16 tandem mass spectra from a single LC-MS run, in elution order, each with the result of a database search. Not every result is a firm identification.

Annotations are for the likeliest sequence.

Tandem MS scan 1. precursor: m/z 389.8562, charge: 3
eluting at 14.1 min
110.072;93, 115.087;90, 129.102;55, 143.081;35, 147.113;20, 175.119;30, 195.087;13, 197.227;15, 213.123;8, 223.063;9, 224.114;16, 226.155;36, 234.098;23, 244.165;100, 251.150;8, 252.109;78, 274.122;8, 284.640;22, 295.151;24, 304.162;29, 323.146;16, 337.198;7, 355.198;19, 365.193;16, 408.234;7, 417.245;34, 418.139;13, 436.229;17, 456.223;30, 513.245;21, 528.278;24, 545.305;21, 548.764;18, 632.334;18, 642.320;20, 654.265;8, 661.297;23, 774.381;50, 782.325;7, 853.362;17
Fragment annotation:
- y1 +K, 147.113
- y2 +P, 244.165
- y5 +C[Carbamidomethyl]Q[Deamidated]Q, 661.297
- y6 +L, 774.381
- y7 2+ +H, 456.223
- y9 2+ +GG, 513.245
- y10 2+ +A, 548.764
- b2 +AA, 143.081
- y1-H2O, 129.102
- y2-H2O, 226.155
- y3-NH3, 355.198
- a2, 115.087
- internal GH, 195.087
- internal HL, 251.150
- internal GGH, 252.109
- internal LC[Carbamidomethyl], 274.122
- internal AGGH, 323.146
- internal GGHL, 365.193
- internal C[Carbamidomethyl]Q[Deamidated]Q, 418.139
- Imm-H, 110.072
Assignment: AAGGHLC[Carbamidomethyl]Q[Deamidated]QPK (50%); else AAGGHLC[Carbamidomethyl]QQ[Deamidated]PK (50%)
The peaks do not settle the modification site.

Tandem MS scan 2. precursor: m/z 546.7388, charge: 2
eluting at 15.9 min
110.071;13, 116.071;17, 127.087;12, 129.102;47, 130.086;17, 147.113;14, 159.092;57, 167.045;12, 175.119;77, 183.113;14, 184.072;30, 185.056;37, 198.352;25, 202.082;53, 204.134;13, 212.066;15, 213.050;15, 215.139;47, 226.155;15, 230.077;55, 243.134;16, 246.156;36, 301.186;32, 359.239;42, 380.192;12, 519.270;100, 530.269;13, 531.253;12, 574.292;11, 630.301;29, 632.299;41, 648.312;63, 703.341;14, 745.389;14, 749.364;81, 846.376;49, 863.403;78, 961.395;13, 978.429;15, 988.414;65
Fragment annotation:
- y1 +R, 175.119
- y2 +A, 246.156
- y3 +L, 359.239
- y4 +C[Carbamidomethyl], 519.270
- y5 +E, 648.312
- y6 +T, 749.364
- y7 +N, 863.403
- y8 +D, 978.429
- b2 +ND, 230.077
- y5-H2O, 630.301
- y7-NH3, 846.376
- y8-NH3, 961.395
- b2-H2O, 212.066
- b2-NH3, 213.050
- a2, 202.082
Assignment: NDNTEC[Carbamidomethyl]LAR (99%)
PTMs: carbamidomethylation on C6
Precursor error: -3.2 ppm
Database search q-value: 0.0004
Peptide ends: one end was not made by the enzyme

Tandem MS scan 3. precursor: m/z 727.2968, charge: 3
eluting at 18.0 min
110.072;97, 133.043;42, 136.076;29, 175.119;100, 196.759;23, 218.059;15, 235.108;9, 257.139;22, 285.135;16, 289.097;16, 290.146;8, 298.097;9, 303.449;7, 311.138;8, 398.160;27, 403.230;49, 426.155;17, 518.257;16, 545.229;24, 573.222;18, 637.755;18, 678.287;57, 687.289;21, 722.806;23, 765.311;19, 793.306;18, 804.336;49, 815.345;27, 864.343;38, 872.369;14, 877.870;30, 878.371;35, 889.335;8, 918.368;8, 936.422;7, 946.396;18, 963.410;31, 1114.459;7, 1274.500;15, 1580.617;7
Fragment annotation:
- y1 +R, 175.119
- y2 +D, 290.146
- y3 +I, 403.230
- y4 +D, 518.257
- y5 +C[Carbamidomethyl], 678.287
- y6 +H[Carbamidomethyl], 872.369
- y8 +NQ, 1114.459
- y9 +C[Carbamidomethyl], 1274.500
- y9 2+, 637.755
- y10 2+ +V, 687.289
- y11 2+ +A, 722.806
- y12 2+ +Y, 804.336
- y13 2+ +F, 877.870
- y14 2+ +H, 946.396
- b3 +AGC[Carbamidomethyl], 289.097
- b4 +H, 426.155
- b5 +F, 573.222
- b14 2+, 889.335
- a4, 398.160
- a5, 545.229
- internal GC[Carbamidomethyl], 218.059
- internal YA, 235.108
- internal HF-CO, 257.139
- internal HF, 285.135
- internal C[Carbamidomethyl]H, 298.097
- internal FY, 311.138
- Imm-H, 110.072
- Imm-C(cam), 133.043
- Imm-Y, 136.076
- y13 2+ M+1, 878.371
Assignment: AGC[Carbamidomethyl]HFYAVC[Carbamidomethyl]NQH[Carbamidomethyl]C[Carbamidomethyl]DIDR (70%); else another sequence or form (30%)

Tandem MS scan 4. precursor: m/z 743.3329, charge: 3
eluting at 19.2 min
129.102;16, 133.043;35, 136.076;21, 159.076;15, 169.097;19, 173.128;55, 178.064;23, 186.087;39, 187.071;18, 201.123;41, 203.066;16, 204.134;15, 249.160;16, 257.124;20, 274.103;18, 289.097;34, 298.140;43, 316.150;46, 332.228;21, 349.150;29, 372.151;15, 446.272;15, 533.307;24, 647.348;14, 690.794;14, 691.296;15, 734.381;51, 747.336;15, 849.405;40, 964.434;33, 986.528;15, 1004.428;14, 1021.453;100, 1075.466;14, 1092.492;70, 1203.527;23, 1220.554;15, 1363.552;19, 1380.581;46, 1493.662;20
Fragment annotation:
- y2 +K[Carbamidomethyl]K, 332.228
- y3 +N, 446.272
- y4 +S, 533.307
- y5 +N, 647.348
- y6 +S, 734.381
- y7 +D, 849.405
- y8 +D, 964.434
- y9 +G, 1021.453
- y10 +A, 1092.492
- y11 +Q, 1220.554
- y12 +C[Carbamidomethyl], 1380.581
- y12 2+, 690.794
- y13 +L, 1493.662
- y13 2+, 747.336
- b2 +LS, 201.123
- b3 +D, 316.150
- y1-H2O, 129.102
- y9-NH3, 1004.428
- y10-NH3, 1075.466
- y11-NH3, 1203.527
- y12-NH3, 1363.552
- b3-H2O, 298.140
- a2, 173.128
- internal DA-CO, 159.076
- internal GQ, 186.087
- internal DA, 187.071
- internal SD, 203.066
- internal AGQ, 257.124
- internal SDA, 274.103
- internal C[Carbamidomethyl]Q, 289.097
- internal GQY, 349.150
- internal DAGQ, 372.151
- Imm-C(cam), 133.043
- Imm-Y, 136.076
- y12 2+ M+1, 691.296
Assignment: LSDAGQYLC[Carbamidomethyl]QAGDDSNSNK[Carbamidomethyl]K (60%); else LSDAGQYLC[Carbamidomethyl]QAGDDSNSNKK[Carbamidomethyl] (15%); else another sequence or form (25%)
The peaks do not settle the modification site.

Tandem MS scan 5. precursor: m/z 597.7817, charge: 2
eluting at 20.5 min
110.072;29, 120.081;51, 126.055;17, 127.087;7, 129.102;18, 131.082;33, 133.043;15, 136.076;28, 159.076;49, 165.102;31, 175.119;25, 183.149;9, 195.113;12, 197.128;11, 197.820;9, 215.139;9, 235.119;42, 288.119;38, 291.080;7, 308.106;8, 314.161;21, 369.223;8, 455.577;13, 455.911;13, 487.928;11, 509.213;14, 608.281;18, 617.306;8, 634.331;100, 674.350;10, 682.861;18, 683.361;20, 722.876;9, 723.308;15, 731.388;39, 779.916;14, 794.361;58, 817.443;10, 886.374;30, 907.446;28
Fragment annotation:
- y1 +R, 175.119
- y5, 634.331
- y6 +C[Carbamidomethyl], 794.361
- y7 +I, 907.446
- b2 +SA, 159.076
- b3 +E, 288.119
- y5-NH3, 617.306
- a2, 131.082
- Imm-F, 120.081
- Imm-C(cam), 133.043
Assignment: SAEIC[Carbamidomethyl]PSFQR (99%)
PTMs: carbamidomethylation on C5
Precursor error: -0.9 ppm
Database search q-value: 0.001
Peptide ends: one end was not made by the enzyme

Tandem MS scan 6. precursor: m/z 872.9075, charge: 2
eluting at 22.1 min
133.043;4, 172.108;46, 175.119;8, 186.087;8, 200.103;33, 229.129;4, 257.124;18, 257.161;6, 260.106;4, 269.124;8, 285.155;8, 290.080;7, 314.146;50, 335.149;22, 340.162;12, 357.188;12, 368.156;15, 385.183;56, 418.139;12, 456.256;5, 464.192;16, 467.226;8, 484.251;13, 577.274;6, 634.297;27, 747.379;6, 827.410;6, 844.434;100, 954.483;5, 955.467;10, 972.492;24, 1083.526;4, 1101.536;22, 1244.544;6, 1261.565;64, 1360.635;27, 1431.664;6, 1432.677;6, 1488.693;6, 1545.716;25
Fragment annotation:
- y1 +R, 175.119
- y2 +C[Carbamidomethyl], 335.149
- y3 +E, 464.192
- y4 +L, 577.274
- y5 +G, 634.297
- y6 +L, 747.379
- y7 +P, 844.434
- y8 +Q, 972.492
- y9 +E, 1101.536
- y10 +C[Carbamidomethyl], 1261.565
- y11 +V, 1360.635
- y12 +A, 1431.664
- y13 +G, 1488.693
- y14 +G, 1545.716
- b2 +[Carbamidomethyl]-AA, 200.103
- b3 +G, 257.124
- b4 +G, 314.146
- b5 +A, 385.183
- b6 +V, 484.251
- y7-NH3, 827.410
- y8-H2O, 954.483
- y8-NH3, 955.467
- y9-H2O, 1083.526
- y10-NH3, 1244.544
- a2, 172.108
- a3, 229.129
- a5, 357.188
- a6, 456.256
- internal AGG, 186.087
- internal VC[Carbamidomethyl], 260.106
- internal GGAV, 285.155
- internal C[Carbamidomethyl]E, 290.080
- internal C[Carbamidomethyl]EQ, 418.139
- Imm-C(cam), 133.043
- y12 M+1, 1432.677
Assignment: [Carbamidomethyl]-AAGGAVC[Carbamidomethyl]EQPLGLEC[Carbamidomethyl]R (75%); else another sequence or form (25%)

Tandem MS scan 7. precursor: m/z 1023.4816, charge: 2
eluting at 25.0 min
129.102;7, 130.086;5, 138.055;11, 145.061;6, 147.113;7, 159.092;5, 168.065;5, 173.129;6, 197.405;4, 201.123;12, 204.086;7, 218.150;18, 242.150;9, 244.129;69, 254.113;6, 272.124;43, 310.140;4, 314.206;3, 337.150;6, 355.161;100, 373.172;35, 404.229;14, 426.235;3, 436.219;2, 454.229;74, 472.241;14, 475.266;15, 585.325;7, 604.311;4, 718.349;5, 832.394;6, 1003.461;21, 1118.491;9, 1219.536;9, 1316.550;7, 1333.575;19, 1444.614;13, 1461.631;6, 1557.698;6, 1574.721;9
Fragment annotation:
- y1 +K, 147.113
- y2 +A, 218.150
- y3 +W, 404.229
- y4 +A, 475.266
- y5 +E, 604.311
- y6 +N, 718.349
- y7 +N, 832.394
- y9 +GN, 1003.461
- y10 +D, 1118.491
- y11 +T, 1219.536
- y12 +N, 1333.575
- y13 +Q, 1461.631
- y14 +L, 1574.721
- b2 +[Carbamidomethyl]-DV, 272.124
- b3 +T, 373.172
- b4 +V, 472.241
- b5 +L, 585.325
- y1-H2O, 129.102
- y1-NH3, 130.086
- y2-NH3, 201.123
- y12-NH3, 1316.550
- y13-NH3, 1444.614
- y14-NH3, 1557.698
- b2-H2O, 254.113
- b3-H2O, 355.161
- b4-H2O, 454.229
- a1, 145.061
- a2, 244.129
- internal LQ, 242.150
- internal TVL, 314.206
- Imm-W, 159.092
Assignment: [Carbamidomethyl]-DVTVLQNTDGNNNEAWAK (60%); else D[Carbamidomethyl]VTVLQNTDGNNNEAWAK (10%); else another sequence or form (30%)
The peaks do not settle the modification site.

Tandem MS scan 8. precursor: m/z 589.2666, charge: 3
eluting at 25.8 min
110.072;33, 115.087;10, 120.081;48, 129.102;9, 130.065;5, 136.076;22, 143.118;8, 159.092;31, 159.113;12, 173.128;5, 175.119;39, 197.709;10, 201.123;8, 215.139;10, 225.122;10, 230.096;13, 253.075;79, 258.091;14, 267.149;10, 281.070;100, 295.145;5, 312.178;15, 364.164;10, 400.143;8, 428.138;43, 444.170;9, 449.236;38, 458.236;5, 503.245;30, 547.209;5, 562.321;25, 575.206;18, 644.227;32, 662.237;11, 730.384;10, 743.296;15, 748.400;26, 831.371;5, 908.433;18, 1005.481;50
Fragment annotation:
- y1 +R, 175.119
- y2 +H, 312.178
- y3 +H, 449.236
- y3 2+, 225.122
- y4 +L, 562.321
- y5 +W, 748.400
- y6 +C[Carbamidomethyl], 908.433
- y7 +P, 1005.481
- y7 2+, 503.245
- b2 +C[Pyro-carbamidomethyl]H, 281.070
- b3 +F, 428.138
- b4 +F, 575.206
- b5 +S, 662.237
- b5-H2O, 644.227
- b6-H2O, 743.296
- a2, 253.075
- a3, 400.143
- a4, 547.209
- internal PC[Carbamidomethyl]-CO, 230.096
- internal PC[Carbamidomethyl], 258.091
- internal FF-CO, 267.149
- internal FF, 295.145
- internal PC[Carbamidomethyl]W, 444.170
- internal PC[Carbamidomethyl]WLHH, 831.371
- Imm-H, 110.072
- Imm-F, 120.081
- Imm-W, 159.092
Assignment: C[Pyro-carbamidomethyl]HFFSVPC[Carbamidomethyl]WLHHR (75%); else another sequence or form (25%)

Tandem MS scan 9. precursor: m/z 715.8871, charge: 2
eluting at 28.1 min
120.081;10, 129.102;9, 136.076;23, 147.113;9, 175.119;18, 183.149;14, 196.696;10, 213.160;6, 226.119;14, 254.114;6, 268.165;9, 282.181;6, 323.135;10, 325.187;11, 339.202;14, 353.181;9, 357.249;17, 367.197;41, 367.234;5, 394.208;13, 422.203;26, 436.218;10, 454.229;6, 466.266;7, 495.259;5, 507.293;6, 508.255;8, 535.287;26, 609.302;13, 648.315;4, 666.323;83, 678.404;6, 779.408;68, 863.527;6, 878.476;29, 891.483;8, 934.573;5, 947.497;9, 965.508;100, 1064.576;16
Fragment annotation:
- y1 +R, 175.119
- y4 +TTM, 508.255
- y5 +T, 609.302
- y6 +G, 666.323
- y7 +L, 779.408
- y8 +V, 878.476
- y9 +S, 965.508
- y10 +V, 1064.576
- b3 +N[Ammonia-loss]GV, 254.114
- b4 +L, 367.197
- b5 +V, 466.266
- y6-H2O, 648.315
- y9-H2O, 947.497
- b6-H2O, 535.287
- a3, 226.119
- a4, 339.202
- internal VL, 213.160
Assignment: N[Ammonia-loss]GVLVSVLGTTTMR (70%); else another sequence or form (30%)

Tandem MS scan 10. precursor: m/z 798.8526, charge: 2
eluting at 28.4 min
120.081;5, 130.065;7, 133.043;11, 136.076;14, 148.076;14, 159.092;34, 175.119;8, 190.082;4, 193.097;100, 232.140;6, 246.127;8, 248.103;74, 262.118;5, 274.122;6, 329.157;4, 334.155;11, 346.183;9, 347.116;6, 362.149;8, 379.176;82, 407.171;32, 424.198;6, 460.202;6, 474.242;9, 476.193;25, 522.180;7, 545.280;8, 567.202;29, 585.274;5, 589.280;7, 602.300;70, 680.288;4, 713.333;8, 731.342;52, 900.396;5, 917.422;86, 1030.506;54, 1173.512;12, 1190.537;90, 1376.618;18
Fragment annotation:
- y1 +R, 175.119
- y2 +G, 232.140
- y3 +N, 346.183
- y4 +Q, 474.242
- y5 +A, 545.280
- y6 +G, 602.300
- y7 +E, 731.342
- y8 +W, 917.422
- y9 +L, 1030.506
- y10 +C[Carbamidomethyl], 1190.537
- y11 +W, 1376.618
- b2 +[Carbamidomethyl]-YW, 407.171
- b3 +C[Carbamidomethyl], 567.202
- b4 +L, 680.288
- y3-NH3, 329.157
- y6-NH3, 585.274
- y7-H2O, 713.333
- y8-NH3, 900.396
- y10-NH3, 1173.512
- a1, 193.097
- a2, 379.176
- internal C[Carbamidomethyl]L-CO, 246.127
- internal C[Carbamidomethyl]L, 274.122
- internal WC[Carbamidomethyl], 347.116
- internal WC[Carbamidomethyl]L, 460.202
- Imm-C(cam), 133.043
- Imm-Y, 136.076
- Imm-W, 159.092
Assignment: [Carbamidomethyl]-YWC[Carbamidomethyl]LWEGAQNGR (85%); else another sequence or form (15%)
PTMs: carbamidomethylation on the N-terminus and carbamidomethylation on C3
Precursor error: -2.1 ppm
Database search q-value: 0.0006

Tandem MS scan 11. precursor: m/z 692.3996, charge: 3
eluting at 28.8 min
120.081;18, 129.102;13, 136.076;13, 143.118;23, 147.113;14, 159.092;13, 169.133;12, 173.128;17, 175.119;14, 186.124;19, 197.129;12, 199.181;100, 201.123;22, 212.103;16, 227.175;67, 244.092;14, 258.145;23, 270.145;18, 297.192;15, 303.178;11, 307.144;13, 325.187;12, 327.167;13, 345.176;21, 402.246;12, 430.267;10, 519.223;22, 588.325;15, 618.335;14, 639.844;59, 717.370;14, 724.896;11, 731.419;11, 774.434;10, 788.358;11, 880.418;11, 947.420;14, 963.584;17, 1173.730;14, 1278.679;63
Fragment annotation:
- y1 +K, 147.113
- y7, 774.434
- y11, 1278.679
- y11 2+, 639.844
- y13 2+ +GI, 724.896
- b2 +LL, 227.175
- y1-H2O, 129.102
- y2-NH3, 258.145
- y3-NH3, 345.176
- a2, 199.181
- internal PV-CO, 169.133
- internal LS-CO, 173.128
- internal PV, 197.129
- internal LS, 201.123
- internal PVNH[Carbamidomethyl]L, 618.335
- internal PVNH[Carbamidomethyl]LI, 731.419
Assignment: LLLSSLGIPVNH[Carbamidomethyl]LIEGSQK (35%); else another sequence or form (65%)

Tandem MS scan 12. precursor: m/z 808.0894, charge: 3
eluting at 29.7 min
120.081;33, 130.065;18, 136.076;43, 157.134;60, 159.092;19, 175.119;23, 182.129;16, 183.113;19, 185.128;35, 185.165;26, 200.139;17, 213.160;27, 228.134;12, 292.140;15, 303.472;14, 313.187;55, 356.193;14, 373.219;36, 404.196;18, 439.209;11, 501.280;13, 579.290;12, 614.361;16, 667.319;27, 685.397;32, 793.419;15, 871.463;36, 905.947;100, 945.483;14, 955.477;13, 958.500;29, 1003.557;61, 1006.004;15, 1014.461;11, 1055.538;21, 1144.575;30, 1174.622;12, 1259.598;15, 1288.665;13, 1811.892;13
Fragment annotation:
- y1 +R, 175.119
- y3 +PT, 373.219
- y4 +Q, 501.280
- y5 +L, 614.361
- y6 +A, 685.397
- y8 +GE, 871.463
- y9 +S, 958.500
- y10 +W, 1144.575
- y11 +D, 1259.598
- y15 2+, 905.947
- y16 2+ +V, 955.477
- y17 2+ +T, 1006.004
- y18 2+ +V, 1055.538
- b2 +AL, 185.128
- b3 +Q, 313.187
- y3-NH3, 356.193
- a2, 157.134
- internal QV-CO, 200.139
- internal QV, 228.134
- internal PH[Carbamidomethyl], 292.140
- internal PH[Carbamidomethyl]F, 439.209
- internal PH[Carbamidomethyl]FLD, 667.319
- Imm-F, 120.081
- Imm-W, 159.092
Assignment: ALQVTVPH[Carbamidomethyl]FLDWSGEALQPTR (70%); else another sequence or form (30%)

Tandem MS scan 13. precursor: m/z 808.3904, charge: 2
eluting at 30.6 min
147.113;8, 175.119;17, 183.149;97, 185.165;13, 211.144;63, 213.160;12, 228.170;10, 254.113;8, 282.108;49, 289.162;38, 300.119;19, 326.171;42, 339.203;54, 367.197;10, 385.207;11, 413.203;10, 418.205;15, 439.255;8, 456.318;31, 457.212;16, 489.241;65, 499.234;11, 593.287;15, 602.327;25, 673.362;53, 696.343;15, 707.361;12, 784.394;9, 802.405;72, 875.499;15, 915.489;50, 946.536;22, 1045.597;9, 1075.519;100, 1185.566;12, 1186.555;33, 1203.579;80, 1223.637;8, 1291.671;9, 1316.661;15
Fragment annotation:
- y1 +R, 175.119
- y2 +N, 289.162
- y3 +E, 418.205
- y4 +A, 489.241
- y5 +I, 602.327
- y6 +A, 673.362
- y7 +Q[Deamidated], 802.405
- y8 +I, 915.489
- y9 +C[Carbamidomethyl], 1075.519
- y10 +Q, 1203.579
- y11 +I, 1316.661
- y12 2+ +P, 707.361
- b3 +DSP, 300.119
- b4 +I, 413.203
- y7-H2O, 784.394
- y10-H2O, 1185.566
- y10-NH3, 1186.555
- y10-H2O 2+, 593.287
- b3-H2O, 282.108
- a4, 385.207
- internal PI-CO, 183.149
- internal PI, 211.144
- internal PIQ, 339.203
- internal PIQC[Carbamidomethyl], 499.234
Assignment: DSPIQC[Carbamidomethyl]IQ[Deamidated]AIAENR (99%)
PTMs: carbamidomethylation on C6 and deamidation on Q8
Precursor error: -0.6 ppm
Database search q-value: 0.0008

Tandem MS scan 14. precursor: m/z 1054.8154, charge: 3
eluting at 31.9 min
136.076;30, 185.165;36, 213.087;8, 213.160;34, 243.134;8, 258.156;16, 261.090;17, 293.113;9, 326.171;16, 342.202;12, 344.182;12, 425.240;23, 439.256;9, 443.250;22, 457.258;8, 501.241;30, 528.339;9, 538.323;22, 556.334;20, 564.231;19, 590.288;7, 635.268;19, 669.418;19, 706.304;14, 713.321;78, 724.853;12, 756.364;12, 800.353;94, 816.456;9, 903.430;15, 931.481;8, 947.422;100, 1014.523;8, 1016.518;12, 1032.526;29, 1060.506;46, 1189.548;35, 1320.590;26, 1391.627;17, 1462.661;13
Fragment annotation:
- b2 +VI, 213.160
- b3 +E, 342.202
- b4 +T, 443.250
- b5 +L, 556.334
- b6 +L, 669.418
- b7 +M[Oxidation], 816.456
- b8 +D, 931.481
- b9 +T, 1032.526
- b4-H2O, 425.240
- b5-H2O, 538.323
- b9-H2O, 1014.523
- a2, 185.165
- a5, 528.339
- internal IET-H2O, 326.171
- internal IET, 344.182
- internal PSSYE, 564.231
- internal PSSYEA, 635.268
- Imm-Y, 136.076
Assignment: VIETLLM[Oxidation]DTPSSYEAAM[Carbamidomethyl]ELFSPDQDMR (15%); else VIETLLM[Oxidation]DTPSSYEAAME[Carbamidomethyl]LFSPDQDMR (5%); else VIETLLM[Oxidation]DTPSSYEAAMELFSPDQDM[Carbamidomethyl]R (5%); else VIETLLM[Oxidation]DTPSSYEAAMELFSPD[Carbamidomethyl]QDMR (5%); else another sequence or form (70%)
The peaks do not settle the modification site.

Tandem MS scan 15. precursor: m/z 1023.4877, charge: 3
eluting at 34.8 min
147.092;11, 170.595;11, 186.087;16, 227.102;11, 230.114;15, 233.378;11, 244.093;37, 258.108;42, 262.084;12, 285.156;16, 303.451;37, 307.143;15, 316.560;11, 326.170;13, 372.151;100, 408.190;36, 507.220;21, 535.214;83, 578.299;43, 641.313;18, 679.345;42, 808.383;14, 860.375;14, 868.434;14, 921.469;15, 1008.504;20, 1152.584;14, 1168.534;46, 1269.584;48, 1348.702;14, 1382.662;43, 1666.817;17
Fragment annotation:
- y2 +C[Carbamidomethyl]K, 307.143
- y3 +T, 408.190
- y5 +GL, 578.299
- y6 +T, 679.345
- y7 +E, 808.383
- y8 +L, 921.469
- y9 +S, 1008.504
- y10 +C[Carbamidomethyl], 1168.534
- y11 +T, 1269.584
- y12 +L, 1382.662
- y15 +GQV, 1666.817
- b2 +[Carbamidomethyl]-AE, 258.108
- b3 +N, 372.151
- b4 +Y, 535.214
- b7 +PEV, 860.375
- a2, 230.114
- a4, 507.220
- internal GQ, 186.087
- internal PE, 227.102
- internal EN, 244.093
- internal TC[Carbamidomethyl], 262.084
- internal QVG, 285.156
- internal PEV, 326.170
- internal PEVSID, 641.313
Assignment: [Carbamidomethyl]-AENYPEVSIDQVGQVLTC[Carbamidomethyl]SLETGLTC[Carbamidomethyl]K (65%); else AE[Carbamidomethyl]NYPEVSIDQVGQVLTC[Carbamidomethyl]SLETGLTC[Carbamidomethyl]K (5%); else another sequence or form (30%)
The peaks do not settle the modification site.

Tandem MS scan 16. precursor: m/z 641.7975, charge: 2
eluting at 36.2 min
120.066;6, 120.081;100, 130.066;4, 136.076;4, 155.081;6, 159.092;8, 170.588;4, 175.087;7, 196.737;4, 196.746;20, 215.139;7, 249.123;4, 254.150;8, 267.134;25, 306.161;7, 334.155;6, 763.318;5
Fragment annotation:
- y1 +T, 120.066
- y2 +F, 267.134
- b2 +FW, 334.155
- b5 +WEN, 763.318
- y2-H2O, 249.123
- a2, 306.161
- internal PG, 155.081
- internal PGV, 254.150
- Imm-F, 120.081
- Imm-W, 159.092
Assignment: FWWENPGVFT (85%); else another sequence or form (15%)
PTMs: none
Precursor error: -1.1 ppm
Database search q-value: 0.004
Peptide ends: one end was not made by the enzyme

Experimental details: The sample was sourced from Homo sapiens. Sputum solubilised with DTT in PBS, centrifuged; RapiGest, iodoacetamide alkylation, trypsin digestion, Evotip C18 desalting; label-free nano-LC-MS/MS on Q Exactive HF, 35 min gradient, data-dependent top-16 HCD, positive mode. The sample: material: sputum. The protease used was trypsin. Acquisition was done on Q Exactive HF.